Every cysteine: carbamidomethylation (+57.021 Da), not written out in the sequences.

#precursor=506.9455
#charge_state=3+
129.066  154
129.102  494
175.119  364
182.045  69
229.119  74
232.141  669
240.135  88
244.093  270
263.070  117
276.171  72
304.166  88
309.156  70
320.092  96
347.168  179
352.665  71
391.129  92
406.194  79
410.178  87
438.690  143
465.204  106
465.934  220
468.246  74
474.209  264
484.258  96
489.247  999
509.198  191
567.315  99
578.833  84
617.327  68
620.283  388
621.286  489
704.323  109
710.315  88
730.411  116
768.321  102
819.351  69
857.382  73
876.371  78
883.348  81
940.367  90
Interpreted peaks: no assignments
Peptide matches: no reliable match
Precursor neutral mass: 1517.815 Da

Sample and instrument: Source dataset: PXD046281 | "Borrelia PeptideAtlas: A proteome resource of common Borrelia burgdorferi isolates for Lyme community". The sample derives from Borreliella burgdorferi.